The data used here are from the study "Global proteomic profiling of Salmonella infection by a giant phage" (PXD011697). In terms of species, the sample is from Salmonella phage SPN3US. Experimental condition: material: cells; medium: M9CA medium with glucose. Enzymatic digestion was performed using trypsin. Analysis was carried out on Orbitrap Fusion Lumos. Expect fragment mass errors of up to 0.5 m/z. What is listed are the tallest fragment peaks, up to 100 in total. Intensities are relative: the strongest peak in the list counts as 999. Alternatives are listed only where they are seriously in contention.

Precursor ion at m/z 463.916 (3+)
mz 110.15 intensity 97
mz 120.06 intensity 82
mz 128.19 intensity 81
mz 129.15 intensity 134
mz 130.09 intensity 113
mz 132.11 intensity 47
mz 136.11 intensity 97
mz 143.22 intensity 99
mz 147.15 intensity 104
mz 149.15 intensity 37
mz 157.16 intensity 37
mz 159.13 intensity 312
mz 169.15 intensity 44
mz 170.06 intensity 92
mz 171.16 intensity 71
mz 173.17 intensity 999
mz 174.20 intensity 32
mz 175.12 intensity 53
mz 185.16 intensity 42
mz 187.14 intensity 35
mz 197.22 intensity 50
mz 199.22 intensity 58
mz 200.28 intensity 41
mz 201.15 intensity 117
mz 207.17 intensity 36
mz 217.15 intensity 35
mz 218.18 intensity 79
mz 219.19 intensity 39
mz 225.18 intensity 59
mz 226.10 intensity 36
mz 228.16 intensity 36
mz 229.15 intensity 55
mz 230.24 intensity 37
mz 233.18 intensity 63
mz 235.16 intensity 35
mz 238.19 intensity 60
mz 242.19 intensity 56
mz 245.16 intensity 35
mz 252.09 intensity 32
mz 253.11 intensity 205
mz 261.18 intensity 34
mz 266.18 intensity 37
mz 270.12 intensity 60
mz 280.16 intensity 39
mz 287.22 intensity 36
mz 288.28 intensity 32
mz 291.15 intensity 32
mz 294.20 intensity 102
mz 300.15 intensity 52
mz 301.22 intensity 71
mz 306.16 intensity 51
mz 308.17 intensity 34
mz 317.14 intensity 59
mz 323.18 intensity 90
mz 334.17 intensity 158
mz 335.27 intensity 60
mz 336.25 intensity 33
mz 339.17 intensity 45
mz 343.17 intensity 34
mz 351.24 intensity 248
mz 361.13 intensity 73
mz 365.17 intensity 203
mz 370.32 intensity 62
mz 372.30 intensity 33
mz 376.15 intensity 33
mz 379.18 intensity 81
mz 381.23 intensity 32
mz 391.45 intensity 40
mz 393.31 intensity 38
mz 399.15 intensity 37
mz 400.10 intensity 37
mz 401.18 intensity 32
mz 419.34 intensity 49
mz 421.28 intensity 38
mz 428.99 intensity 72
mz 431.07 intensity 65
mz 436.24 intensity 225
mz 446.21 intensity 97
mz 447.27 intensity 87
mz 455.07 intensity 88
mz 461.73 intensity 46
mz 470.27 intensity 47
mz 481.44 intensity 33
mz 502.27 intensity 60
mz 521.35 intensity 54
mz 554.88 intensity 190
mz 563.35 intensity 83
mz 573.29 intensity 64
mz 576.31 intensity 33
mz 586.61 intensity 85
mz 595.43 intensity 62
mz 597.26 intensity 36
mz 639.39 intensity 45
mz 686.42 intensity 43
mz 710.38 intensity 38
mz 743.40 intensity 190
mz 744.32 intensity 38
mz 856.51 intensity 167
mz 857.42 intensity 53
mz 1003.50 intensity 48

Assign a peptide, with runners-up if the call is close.
SIWM[+15.9949]IGLHAFAK (confidence 99%)

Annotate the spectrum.
y1+: 147.15
y2+: 218.18
y3+: 365.17
y4+: 436.24
y5+: 573.29
y6+: 686.42
y7+: 743.40
y7++: 372.30
y8+: 856.51
y9+: 1003.50
y9++: 502.27
b2+: 201.15
y1-H2O+: 129.15
a2+: 173.17
imm(H): 110.15
imm(F): 120.06
imm(W): 159.13
y7+ M+1: 744.32
y8+ M+1: 857.42

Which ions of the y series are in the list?
y1, y2, y3, y4, y5, y6, y7, y8 and y9.